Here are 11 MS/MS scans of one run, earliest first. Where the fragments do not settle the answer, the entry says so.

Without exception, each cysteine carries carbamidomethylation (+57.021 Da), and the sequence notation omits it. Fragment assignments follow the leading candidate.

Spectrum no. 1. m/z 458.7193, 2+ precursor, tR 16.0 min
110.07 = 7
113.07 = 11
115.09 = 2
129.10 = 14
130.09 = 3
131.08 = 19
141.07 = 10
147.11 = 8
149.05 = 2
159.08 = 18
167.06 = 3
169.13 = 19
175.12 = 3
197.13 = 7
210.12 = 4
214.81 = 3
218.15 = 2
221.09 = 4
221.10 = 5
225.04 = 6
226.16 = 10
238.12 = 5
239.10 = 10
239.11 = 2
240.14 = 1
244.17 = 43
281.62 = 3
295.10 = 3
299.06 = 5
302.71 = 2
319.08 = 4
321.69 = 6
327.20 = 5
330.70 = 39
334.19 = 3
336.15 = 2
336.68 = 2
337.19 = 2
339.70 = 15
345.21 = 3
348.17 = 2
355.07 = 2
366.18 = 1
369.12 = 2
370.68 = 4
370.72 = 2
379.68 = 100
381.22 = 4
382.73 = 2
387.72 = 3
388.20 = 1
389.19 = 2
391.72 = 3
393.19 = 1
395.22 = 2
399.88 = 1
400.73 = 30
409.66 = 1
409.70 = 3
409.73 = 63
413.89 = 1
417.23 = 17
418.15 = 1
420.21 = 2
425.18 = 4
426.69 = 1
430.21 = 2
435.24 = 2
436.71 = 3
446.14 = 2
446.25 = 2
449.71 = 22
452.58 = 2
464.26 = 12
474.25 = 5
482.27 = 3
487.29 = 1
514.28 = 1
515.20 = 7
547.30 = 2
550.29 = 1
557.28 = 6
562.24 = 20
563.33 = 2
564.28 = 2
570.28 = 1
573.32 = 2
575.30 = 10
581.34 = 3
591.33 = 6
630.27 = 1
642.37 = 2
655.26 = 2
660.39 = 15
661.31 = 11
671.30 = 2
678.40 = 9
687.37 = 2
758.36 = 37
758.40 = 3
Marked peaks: y(1) 147.11, y(2) 244.17, y(3) 425.18, y(4) 562.24, y(4)^2 281.62, y(5) 661.31, y(6) 758.36, y(6)^2 379.68, y(7)^2 430.21, b(2) 159.08, y(1)-18 129.10, y(1)-17 130.09, y(2)-18 226.16, y(3)-98 327.20, y(4)-98 464.26, y(5)-98 563.33, y(6)-98 660.39, y(6)-98^2 330.70, y(6)-18^2 370.68, y(7)-98^2 381.22, b(2)-18 141.07, b(3)-18 238.12, b(4)-18 337.19, b(5)-18 474.25, b(6)-98 575.30, b(6)-18 655.26, b(7)-98^2 336.68, a(2) 131.08, prec-98^2 409.73, prec-18^2 449.71, internal-PV-28 169.13, internal-PV 197.13, internal-HT(+79.97) 319.08, internal-PVH 334.19, internal-VHT(+79.97) 418.15, internal-TPVH 435.24, internal-PVHT(+79.97) 515.20, immonium H 110.07
What it could be:
#1 GTPVHT(+79.97)PK | 99%
Mods: phosphorylation on T6 | Calculated mass: 915.4215 Da

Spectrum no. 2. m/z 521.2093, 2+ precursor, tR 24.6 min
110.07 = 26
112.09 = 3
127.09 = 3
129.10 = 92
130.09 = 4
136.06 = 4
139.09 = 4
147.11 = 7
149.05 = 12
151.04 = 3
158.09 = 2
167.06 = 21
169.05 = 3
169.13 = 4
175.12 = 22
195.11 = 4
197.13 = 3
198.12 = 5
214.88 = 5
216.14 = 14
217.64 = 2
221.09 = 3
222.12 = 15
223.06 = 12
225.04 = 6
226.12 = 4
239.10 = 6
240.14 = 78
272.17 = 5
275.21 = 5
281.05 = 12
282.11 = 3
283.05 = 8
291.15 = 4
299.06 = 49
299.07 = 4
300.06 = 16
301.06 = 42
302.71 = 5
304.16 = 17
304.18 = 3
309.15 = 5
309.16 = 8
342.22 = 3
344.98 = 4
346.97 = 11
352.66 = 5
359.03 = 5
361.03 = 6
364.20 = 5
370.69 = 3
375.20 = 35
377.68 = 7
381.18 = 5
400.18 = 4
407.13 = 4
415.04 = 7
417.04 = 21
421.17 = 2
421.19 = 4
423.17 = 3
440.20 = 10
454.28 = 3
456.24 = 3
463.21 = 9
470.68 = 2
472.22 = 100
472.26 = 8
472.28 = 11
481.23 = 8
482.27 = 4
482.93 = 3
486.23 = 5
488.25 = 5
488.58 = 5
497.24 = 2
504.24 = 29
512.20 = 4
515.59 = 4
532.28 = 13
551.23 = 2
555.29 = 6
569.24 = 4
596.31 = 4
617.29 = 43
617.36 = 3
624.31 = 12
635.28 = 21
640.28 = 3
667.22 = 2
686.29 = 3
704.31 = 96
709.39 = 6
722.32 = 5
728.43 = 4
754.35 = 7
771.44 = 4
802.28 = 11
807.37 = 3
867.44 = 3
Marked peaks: y(1) 175.12, y(2) 304.16, y(3) 375.20, y(4) 504.24, y(5) 635.28, y(6) 802.28, b(2) 240.14, b(3) 407.13, b(5) 667.22, y(1)-17 158.09, y(4)-18 486.23, y(6)-98 704.31, y(6)-98^2 352.66, b(2)-18 222.12, b(3)-98 309.16, b(4)-98 440.20, b(5)-98 569.24, b(6)-98 640.28, prec-98^2 472.22, prec-18^2 512.20, immonium R-17 112.09
What it could be:
#1 (-17.03)-QKS(+79.97)MEAER | 99%
Mods: cyclisation to pyroglutamate on the N-terminus and phosphorylation on S3 | Calculated mass: 1040.3998 Da

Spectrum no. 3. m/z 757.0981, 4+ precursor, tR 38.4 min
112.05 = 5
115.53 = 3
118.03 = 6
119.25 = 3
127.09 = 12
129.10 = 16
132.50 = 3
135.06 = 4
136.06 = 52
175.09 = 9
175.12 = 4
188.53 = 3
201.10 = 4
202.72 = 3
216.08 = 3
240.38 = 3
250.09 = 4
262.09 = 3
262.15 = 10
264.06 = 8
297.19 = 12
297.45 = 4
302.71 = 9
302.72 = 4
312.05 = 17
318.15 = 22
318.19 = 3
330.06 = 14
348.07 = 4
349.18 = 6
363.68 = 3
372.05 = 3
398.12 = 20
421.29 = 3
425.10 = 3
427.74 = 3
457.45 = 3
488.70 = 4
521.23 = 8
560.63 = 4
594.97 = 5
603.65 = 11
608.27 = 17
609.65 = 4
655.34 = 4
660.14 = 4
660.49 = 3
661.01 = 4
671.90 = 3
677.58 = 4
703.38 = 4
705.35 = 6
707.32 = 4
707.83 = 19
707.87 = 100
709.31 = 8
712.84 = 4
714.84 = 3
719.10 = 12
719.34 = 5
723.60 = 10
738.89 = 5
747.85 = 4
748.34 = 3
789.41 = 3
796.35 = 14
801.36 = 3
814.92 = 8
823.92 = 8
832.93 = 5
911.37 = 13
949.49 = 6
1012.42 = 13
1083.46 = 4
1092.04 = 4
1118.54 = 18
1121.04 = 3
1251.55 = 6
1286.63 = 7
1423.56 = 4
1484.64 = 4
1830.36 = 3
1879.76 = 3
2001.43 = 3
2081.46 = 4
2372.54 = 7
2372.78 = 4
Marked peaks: y(1) 175.12, y(2) 262.15, y(3) 349.18, y(5) 521.23, y(6) 608.27, y(7) 709.31, y(8) 796.35, y(9) 911.37, y(10) 1012.42, y(11) 1083.46, b(13)^2 703.38, b(14)^2 738.89, b(15)^2 789.41, b(16)-98^2 823.92
What it could be:
#1 QEKPAEKPAETPVATS(+79.97)PTATDSTSGDSSR | 90%
#2 QEKPAEKPAETPVATSPT(+79.97)ATDSTSGDSSR | 5%
Localization is not certain.
Mods: phosphorylation on S16 | Calculated mass: 3024.3561 Da

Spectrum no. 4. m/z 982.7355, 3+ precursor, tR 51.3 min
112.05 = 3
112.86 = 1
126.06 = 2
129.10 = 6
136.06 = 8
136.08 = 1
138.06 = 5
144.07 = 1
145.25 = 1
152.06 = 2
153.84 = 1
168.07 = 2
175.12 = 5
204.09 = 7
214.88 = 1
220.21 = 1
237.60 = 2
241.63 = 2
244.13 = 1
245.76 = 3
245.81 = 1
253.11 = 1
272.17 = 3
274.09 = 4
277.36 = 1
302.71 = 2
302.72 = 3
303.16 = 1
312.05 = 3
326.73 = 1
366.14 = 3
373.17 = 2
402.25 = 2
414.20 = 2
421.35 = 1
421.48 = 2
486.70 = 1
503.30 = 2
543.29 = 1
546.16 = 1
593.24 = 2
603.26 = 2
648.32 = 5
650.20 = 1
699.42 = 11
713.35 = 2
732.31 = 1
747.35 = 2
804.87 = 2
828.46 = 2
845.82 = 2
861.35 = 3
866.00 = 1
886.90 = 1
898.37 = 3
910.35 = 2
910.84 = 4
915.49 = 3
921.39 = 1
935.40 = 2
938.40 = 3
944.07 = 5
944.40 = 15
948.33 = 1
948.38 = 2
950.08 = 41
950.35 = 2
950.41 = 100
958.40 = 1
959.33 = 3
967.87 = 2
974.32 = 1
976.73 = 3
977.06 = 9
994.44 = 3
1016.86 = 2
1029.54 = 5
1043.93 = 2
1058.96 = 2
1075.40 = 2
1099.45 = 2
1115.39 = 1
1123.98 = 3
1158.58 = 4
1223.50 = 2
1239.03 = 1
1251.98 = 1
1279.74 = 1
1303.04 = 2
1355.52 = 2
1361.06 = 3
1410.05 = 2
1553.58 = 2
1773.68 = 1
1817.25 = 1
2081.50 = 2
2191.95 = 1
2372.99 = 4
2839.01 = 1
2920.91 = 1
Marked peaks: y(1) 175.12, y(3) 402.25, y(4) 503.30, y(6) 699.42, y(7) 828.46, y(8) 915.49, y(9) 1029.54, y(10) 1158.58, y(11)^2 648.32, b(2) 244.13, b(3) 373.17, b(5) 603.26, b(6) 732.31, b(7) 861.35, b(8) 948.38, b(11) 1355.52, b(15)^2 959.33, y(13)-98^2 747.35, y(14)-98^2 804.87, y(17)-98^2 994.44, y(18)-98^2 1058.96, y(22)-98^2 1303.04, b(13)-98 1553.58, b(14)-98^2 845.82, b(15)-98^2 910.35, b(18)-98^2 1075.40, b(18)-18^2 1115.39, prec-98^3 950.08, prec-18^3 976.73, prec-17^3 977.06, immonium Y 136.08, prec-98^3+i 950.41
What it could be:
#1 KDEETEESEYDS(+79.97)EHENSEPVTNIR | 99%
Mods: phosphorylation on S12 | Calculated mass: 2945.1724 Da

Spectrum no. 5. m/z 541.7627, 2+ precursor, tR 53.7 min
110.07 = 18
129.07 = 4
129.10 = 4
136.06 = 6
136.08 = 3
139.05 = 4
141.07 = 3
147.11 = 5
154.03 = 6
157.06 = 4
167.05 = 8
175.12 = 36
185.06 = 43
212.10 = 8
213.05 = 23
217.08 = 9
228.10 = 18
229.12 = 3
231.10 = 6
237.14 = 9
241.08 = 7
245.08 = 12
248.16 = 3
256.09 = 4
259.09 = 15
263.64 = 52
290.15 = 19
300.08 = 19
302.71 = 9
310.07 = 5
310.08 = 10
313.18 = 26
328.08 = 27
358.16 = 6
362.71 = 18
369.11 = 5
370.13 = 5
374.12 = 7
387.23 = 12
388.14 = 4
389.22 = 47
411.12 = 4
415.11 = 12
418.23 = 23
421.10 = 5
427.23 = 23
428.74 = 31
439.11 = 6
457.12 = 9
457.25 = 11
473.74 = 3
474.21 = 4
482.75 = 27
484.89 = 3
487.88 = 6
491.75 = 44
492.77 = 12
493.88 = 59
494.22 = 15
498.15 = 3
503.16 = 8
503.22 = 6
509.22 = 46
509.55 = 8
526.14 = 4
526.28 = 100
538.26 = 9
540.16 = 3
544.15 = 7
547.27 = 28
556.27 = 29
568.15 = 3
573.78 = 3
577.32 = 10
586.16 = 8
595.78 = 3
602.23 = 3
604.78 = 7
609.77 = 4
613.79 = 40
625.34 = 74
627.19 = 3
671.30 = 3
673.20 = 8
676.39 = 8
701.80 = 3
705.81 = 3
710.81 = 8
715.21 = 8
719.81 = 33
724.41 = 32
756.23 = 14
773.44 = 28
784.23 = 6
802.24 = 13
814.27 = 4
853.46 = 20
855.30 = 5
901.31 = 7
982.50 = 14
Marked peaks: y(1) 147.11, y(2) 248.16, y(5) 577.32, y(6) 676.39, y(7) 773.44, y(7)^2 387.23, b(2) 129.07, b(3) 310.08, y(1)-18 129.10, y(8)-98^2 428.74, y(9)-98^2 457.25, b(3)-98 212.10, prec-98^2 492.77
What it could be:
#1 AGT(+79.97)PVSELTK | 90%
Mods: phosphorylation on T3 | Calculated mass: 1081.5057 Da

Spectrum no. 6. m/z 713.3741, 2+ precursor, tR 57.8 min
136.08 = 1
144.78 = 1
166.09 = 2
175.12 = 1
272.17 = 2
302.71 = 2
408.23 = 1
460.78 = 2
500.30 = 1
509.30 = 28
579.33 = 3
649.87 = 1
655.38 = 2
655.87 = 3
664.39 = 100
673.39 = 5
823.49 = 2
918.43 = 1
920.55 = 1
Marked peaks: y(1) 175.12, y(2) 272.17, y(8) 823.49, y(9) 920.55, y(9)^2 460.78, y(10)^2 509.30, y(12)-98^2 579.33, b(5)-98 408.23, prec-98^2 664.39
What it could be:
#1 GLAS(+79.97)PPPGGALRPR | 90%
Mods: phosphorylation on S4 | Calculated mass: 1424.7289 Da

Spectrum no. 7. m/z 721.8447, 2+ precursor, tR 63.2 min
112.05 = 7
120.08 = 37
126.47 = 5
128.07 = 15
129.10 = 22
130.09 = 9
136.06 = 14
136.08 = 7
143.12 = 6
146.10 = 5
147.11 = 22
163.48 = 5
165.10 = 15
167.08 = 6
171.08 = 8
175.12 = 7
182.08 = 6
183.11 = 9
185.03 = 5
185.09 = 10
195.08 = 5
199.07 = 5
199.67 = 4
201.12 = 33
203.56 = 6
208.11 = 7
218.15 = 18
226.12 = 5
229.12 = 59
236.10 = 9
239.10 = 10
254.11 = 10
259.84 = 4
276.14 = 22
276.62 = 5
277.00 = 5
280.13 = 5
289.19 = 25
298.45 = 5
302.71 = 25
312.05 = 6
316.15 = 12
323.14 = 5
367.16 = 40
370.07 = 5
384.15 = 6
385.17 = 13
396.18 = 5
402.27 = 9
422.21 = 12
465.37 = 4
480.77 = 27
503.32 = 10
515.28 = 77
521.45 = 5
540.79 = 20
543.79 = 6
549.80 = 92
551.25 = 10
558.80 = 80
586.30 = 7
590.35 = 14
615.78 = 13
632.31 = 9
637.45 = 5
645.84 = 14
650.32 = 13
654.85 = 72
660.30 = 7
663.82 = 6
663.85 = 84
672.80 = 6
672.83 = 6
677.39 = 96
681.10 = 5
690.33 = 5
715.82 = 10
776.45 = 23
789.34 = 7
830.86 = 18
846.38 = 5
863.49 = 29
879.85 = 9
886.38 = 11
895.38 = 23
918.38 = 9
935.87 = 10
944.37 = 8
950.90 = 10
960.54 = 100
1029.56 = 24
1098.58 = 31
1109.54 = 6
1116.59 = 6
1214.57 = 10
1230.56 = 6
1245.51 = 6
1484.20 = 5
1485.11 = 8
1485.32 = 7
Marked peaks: y(1) 147.11, y(2) 218.15, y(3) 289.19, y(4) 402.27, y(5) 503.32, y(6) 590.35, y(7) 677.39, y(8) 776.45, y(9) 863.49, y(10) 960.54, y(10)^2 480.77, y(12) 1214.57, b(2) 229.12, b(3) 316.15, y(1)-18 129.10, y(1)-17 130.09, y(11)-98 1029.56, y(11)-98^2 515.28, y(12)-98 1116.59, y(12)-98^2 558.80, b(4)-98 385.17, a(2) 201.12, internal-PS-18 167.08, internal-PS 185.09, internal-DSS(+79.97) 370.07
What it could be:
#1 LDSS(+79.97)PSVSSTLAAK | 99%
Mods: phosphorylation on S4 | Calculated mass: 1441.6702 Da

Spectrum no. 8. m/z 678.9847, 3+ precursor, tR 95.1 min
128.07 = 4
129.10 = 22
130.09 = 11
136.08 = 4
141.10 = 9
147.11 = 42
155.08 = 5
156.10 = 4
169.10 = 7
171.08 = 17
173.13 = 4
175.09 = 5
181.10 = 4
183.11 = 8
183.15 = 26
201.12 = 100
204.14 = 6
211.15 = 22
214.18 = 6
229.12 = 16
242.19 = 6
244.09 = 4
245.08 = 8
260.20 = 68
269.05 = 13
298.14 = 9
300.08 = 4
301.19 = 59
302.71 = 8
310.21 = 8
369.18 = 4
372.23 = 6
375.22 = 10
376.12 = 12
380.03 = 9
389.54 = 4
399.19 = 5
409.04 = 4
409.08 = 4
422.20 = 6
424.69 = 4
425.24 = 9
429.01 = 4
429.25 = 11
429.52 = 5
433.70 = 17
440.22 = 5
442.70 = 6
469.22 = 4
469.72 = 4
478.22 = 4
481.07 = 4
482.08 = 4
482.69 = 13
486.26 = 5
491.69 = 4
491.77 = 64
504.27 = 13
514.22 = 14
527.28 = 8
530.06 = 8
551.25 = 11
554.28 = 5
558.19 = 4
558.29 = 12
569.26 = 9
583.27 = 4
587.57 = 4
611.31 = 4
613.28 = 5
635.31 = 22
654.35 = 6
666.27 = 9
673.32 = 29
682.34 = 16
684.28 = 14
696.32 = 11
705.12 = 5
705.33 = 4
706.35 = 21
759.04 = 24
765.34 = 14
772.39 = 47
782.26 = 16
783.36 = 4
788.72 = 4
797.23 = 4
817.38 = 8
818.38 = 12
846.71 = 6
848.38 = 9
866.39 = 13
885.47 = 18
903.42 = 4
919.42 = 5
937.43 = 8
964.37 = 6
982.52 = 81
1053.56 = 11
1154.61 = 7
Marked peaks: y(1) 147.11, y(2) 204.14, y(3) 301.19, y(4) 372.23, y(5) 429.25, y(6) 558.29, y(7) 673.32, y(8) 772.39, y(9) 885.47, y(10) 982.52, y(10)^2 491.77, y(11) 1053.56, y(11)^2 527.28, y(12) 1154.61, b(2) 269.05, b(7) 782.26, y(1)-18 129.10, y(1)-17 130.09, b(2)-98 171.08, b(4)-98 369.18, b(5)-98 440.22, b(6)-98 569.26, b(7)-98 684.28, b(8)-98 783.36, b(9)-18 964.37, internal-PLV 310.21, internal-PTAE 399.19, internal-PLVD 425.24, internal-PTAED 514.22, internal-PLVDE 554.28, internal-PLVDEG 611.31, internal-PTAEDV 613.28
What it could be:
#1 ST(+79.97)PTAEDVTAPLVDEGAPGK | 50%
#2 S(+79.97)TPTAEDVTAPLVDEGAPGK | 50%
Localization is not certain.

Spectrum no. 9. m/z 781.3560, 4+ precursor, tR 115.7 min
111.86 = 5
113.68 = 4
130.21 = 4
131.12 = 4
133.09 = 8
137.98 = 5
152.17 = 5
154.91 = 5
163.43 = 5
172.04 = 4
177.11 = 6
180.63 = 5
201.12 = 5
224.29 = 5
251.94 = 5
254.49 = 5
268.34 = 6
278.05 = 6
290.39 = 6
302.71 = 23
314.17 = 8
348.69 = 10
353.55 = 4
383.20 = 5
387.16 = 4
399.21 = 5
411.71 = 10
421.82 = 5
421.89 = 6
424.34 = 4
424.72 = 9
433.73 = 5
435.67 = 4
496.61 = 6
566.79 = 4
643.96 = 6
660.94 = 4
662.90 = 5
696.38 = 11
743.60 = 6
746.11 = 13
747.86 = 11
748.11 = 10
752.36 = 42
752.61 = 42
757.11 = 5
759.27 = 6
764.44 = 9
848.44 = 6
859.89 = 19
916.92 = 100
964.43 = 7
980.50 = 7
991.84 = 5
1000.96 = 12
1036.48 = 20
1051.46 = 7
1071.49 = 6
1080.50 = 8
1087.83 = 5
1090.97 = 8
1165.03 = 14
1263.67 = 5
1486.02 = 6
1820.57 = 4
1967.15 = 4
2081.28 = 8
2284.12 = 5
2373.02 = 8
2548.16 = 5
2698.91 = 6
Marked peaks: y(3) 399.21, y(6) 696.38, y(6)^2 348.69, y(8) 964.43, y(9) 1051.46, y(7)-98^2 383.20, y(8)-98^2 433.73
What it could be:
#1 ATVVVEATEPEPSGS(+79.97)IANPAASTS(+79.97)PSLSHR | 20%
#2 ATVVVEATEPEPS(+79.97)GSIANPAASTS(+79.97)PSLSHR | 15%
#3 AT(+79.97)VVVEATEPEPSGSIANPAASTS(+79.97)PSLSHR | 15%
#4 ATVVVEAT(+79.97)EPEPSGSIANPAASTS(+79.97)PSLSHR | 5%
#5 other | 45%
Localization is not certain.

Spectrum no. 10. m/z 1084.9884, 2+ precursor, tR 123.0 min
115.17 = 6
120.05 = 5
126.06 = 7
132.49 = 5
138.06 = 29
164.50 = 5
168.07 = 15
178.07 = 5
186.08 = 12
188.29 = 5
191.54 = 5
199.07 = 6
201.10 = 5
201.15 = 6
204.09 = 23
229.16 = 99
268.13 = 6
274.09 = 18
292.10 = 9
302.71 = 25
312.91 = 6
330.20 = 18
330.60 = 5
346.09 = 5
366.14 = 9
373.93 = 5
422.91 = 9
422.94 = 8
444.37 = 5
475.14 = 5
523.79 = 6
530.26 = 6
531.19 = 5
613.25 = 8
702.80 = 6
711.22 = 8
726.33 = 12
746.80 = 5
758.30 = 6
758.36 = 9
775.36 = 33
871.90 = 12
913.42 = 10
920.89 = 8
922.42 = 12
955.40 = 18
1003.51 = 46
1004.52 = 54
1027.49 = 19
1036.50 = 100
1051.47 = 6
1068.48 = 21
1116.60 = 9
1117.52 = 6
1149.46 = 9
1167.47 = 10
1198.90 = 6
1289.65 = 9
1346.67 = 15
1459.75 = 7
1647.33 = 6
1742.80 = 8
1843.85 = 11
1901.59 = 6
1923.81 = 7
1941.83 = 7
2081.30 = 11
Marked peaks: y(2) 229.16, y(3) 330.20, y(9) 1003.51, y(10) 1116.60, b(6) 711.22, b(3)-98 268.13, b(6)-98 613.25, b(7)-98 726.33, b(10)-98 955.40, b(11)-98 1068.48, b(18)-17 1923.81, y(9)+i 1004.52
What it could be:
#1 T(+79.97)PSSEELGGDIPGKEFDTPL | 70%
#2 TPS(+79.97)SEELGGDIPGKEFDTPL | 10%
#3 TPSS(+79.97)EELGGDIPGKEFDTPL | 5%
Localization is not certain.

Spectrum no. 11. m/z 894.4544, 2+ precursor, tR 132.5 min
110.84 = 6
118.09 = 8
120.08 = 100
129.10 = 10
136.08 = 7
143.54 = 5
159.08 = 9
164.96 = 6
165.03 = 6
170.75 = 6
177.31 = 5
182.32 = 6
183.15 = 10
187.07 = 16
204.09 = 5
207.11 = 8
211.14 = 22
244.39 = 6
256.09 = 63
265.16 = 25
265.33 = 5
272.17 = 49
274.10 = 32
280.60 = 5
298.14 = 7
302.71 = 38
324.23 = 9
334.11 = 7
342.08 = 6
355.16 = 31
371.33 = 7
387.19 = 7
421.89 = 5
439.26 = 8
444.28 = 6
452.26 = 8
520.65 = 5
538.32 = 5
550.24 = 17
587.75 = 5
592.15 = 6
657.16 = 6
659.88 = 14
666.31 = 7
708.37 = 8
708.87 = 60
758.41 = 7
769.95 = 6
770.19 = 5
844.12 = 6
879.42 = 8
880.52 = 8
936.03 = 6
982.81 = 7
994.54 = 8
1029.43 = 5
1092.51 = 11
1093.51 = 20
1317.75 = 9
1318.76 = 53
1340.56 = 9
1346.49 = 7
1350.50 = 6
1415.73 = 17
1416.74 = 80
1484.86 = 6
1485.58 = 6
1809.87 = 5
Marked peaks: y(2) 272.17, y(4) 550.24, y(9) 1092.51, y(12) 1415.73, y(12)^2 708.37, b(2) 187.07, b(3) 274.10, y(4)-98 452.26, y(9)-98 994.54, y(12)-98 1317.75, b(3)-18 256.09, b(4)-18 355.16, a(2) 159.08, internal-PLI 324.23, internal-PLID 439.26, internal-PLIDV 538.32
What it could be:
#1 DASVPLIDVTNLPT(+79.97)PR | 90%
Mods: phosphorylation on T14 | Calculated mass: 1786.8866 Da

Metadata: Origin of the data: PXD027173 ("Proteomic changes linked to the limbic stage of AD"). Sample source (organism): Homo sapiens. The sample: material: brain tissue, perirhinal cortex; clinical group: Alzheimer's disease (Braak stage III-IV); extract: Fe(III)-IMAC phosphopeptide enrichment. Protease: trypsin. Mass spectrometer: Q Exactive HF. Fragmentation method: HCD.